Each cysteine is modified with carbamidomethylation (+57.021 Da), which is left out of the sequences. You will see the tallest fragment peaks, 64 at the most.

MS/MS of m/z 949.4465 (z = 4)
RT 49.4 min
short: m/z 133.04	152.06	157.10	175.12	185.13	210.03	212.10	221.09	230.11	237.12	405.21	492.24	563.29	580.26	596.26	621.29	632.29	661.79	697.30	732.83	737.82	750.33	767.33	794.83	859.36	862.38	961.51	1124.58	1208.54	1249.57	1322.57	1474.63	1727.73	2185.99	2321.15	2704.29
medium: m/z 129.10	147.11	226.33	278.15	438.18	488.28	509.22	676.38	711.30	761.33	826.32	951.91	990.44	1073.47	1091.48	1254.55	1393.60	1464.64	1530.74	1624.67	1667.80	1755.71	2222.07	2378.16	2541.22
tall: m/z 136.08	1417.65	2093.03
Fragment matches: 147.11 [y1]; 405.21 [y4]; 492.24 [y5]; 621.29 [y6]; 750.33 [y7]; 1249.57 [y11]; 1417.65 [y13]; 1530.74 [y14]; 1667.80 [y15]; 2093.03 [y19]; 2222.07 [y20]; 2321.15 [y21]; 2378.16 [y22]; 2541.22 [y23]; 2704.29 [y24]; 632.29 [b6]; 761.33 [b7]; 862.38 [b8]; 990.44 [b9]; 1091.48 [b10]; 1254.55 [b11]; 1474.63 [b13]; 737.82 [b13++]; 129.10 [y1-H2O]; 157.10 [b3-H2O++]; 1073.47 [b10-H2O]; 212.10 [internal-TQ-H2O]; 221.09 [internal-YG]; 230.11 [internal-TQ]; 563.29 [internal-PSLQH]; 676.38 [internal-PSLQHL]; 136.08 [Imm-Y]
Sequences that fit:
1) KTTDADETQTYYGVEPSLQHLPAKENQEESGNSK 99%
Theoretical neutral mass: 3793.7555 Da; Precursor mass error: +0.4 ppm; Share of listed intensity explained: 63%; Cleavages seen: 19 of 33; Protein's organism: Rattus norvegicus; Neutral mass: 3793.757 Da; Residues whose order the peaks leave open: K1-D6, P16-Q19, P22-A23, K24-Q27, G31-S33

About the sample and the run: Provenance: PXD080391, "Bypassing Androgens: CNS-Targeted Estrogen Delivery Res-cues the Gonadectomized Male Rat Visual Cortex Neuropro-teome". Sample: Rattus norvegicus. Conditions of this sample: strain: Brown Norway; material: visual cortex. Enzyme used for proteolysis: trypsin. Acquired on Orbitrap Exploris 480.